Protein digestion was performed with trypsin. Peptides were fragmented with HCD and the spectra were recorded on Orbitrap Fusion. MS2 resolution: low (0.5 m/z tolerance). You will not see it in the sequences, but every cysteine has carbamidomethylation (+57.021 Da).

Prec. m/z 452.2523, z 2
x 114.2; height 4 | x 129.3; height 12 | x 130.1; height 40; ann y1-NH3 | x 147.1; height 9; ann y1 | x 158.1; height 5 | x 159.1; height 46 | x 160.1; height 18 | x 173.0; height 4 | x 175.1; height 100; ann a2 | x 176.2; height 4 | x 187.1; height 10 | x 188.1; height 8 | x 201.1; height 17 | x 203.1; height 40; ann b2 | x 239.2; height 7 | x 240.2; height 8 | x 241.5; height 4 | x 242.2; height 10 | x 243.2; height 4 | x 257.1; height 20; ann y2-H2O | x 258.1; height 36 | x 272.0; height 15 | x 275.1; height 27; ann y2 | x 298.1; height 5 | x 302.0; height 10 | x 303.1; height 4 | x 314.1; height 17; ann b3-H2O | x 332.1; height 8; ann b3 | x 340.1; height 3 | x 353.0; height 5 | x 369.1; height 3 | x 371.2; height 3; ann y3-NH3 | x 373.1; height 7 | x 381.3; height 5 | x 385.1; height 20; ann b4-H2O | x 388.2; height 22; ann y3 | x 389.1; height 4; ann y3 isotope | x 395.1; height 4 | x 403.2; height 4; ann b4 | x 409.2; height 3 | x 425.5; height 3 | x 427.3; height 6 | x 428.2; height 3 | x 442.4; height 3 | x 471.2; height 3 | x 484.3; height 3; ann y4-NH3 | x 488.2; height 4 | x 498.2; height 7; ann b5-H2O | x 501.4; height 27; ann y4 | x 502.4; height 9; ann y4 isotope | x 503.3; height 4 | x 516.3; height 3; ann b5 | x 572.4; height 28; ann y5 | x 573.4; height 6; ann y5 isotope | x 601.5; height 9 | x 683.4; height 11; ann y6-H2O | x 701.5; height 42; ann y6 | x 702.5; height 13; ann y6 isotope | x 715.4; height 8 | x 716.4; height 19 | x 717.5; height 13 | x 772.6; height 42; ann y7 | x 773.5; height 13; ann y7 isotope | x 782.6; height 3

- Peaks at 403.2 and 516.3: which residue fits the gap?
  The residue matching the gap of 113.1 is leucine or isoleucine (L/I), residue mass 113.1.

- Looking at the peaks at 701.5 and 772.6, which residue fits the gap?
  A residue mass of 71.0, that of alanine (A), matches the observed gap of 71.1.

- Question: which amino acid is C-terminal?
  Lysine [K].

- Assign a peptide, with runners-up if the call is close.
  MAEALIQK (99%)

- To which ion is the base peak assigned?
  mz=175.1; ion=a2; description=the first 2 residues (MA), charge 1+, minus CO